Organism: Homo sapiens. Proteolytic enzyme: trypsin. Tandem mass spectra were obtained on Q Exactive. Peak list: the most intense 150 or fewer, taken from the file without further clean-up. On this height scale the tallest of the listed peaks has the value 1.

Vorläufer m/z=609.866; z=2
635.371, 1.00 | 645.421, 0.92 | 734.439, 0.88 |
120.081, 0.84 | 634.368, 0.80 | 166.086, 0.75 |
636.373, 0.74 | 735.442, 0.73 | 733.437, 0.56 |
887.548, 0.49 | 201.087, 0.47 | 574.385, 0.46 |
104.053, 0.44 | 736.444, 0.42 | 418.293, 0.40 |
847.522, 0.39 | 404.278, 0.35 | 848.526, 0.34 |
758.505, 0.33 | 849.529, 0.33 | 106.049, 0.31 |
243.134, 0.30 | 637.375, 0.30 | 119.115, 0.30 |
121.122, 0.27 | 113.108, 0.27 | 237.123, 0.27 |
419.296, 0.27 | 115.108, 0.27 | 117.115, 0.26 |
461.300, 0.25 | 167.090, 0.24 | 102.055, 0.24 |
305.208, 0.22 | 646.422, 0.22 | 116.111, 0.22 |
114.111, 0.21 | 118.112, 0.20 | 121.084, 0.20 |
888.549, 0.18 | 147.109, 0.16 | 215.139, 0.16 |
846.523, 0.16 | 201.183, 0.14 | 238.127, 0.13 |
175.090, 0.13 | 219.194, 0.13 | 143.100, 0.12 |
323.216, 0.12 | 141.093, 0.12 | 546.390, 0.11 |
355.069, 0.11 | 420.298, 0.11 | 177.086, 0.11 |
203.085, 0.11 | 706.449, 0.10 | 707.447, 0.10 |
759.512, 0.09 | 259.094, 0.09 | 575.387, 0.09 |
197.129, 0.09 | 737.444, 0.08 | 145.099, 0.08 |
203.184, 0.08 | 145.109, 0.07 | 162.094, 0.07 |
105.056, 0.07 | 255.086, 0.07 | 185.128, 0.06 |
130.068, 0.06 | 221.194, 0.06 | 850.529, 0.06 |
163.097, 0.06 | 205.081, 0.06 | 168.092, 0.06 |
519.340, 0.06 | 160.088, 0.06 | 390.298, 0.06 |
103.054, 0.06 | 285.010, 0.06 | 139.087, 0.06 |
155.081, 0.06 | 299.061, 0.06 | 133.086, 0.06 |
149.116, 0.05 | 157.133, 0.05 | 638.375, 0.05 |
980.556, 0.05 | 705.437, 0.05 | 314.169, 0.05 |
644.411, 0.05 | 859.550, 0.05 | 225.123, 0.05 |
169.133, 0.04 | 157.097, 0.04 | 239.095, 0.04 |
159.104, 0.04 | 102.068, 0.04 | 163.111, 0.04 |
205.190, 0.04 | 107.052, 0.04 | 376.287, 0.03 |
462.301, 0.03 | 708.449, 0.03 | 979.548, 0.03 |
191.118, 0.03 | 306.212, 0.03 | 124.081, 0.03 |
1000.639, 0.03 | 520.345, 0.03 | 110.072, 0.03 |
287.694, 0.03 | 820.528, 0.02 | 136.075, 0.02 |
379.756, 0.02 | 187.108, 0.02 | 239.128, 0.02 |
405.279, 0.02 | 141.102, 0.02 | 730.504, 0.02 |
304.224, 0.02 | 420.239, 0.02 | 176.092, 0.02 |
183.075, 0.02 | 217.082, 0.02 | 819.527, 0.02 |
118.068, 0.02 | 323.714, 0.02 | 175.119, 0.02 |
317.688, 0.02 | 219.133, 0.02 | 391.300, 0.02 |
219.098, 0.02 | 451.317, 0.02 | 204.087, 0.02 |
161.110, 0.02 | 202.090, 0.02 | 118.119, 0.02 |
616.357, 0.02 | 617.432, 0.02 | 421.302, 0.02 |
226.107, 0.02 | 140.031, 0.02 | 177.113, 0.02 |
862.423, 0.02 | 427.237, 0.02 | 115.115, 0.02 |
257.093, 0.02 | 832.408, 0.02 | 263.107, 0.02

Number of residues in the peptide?
9 amino acid residues.

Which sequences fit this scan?
(itraq8)-VGLALELEA (firm)

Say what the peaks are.
102.055 is immonium E, 113.108 is reporter ion, 114.111 is reporter ion, 115.108 is reporter ion, 115.115 is reporter ion, 116.111 is reporter ion, 117.115 is reporter ion, 118.112 is reporter ion, 118.119 is reporter ion, 119.115 is reporter ion, 121.122 is reporter ion, 201.087 is y2-18, 202.090 is y2-18 isotope, 219.098 is y2, 314.169 is y3-18, 376.287 is a1, 404.278 is b1, 405.279 is b1 isotope, 461.300 is b2, 462.301 is b2 isotope, 546.390 is a3, 574.385 is b3, 575.387 is b3 isotope, 645.421 is b4, 646.422 is b4 isotope, 758.505 is b5, 759.512 is b5 isotope, 859.550 is a6, 887.548 is b6, 888.549 is b6 isotope, 1000.639 is b7

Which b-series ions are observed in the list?
b1, b2, b3, b4, b5, b6 and b7.

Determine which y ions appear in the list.
y2.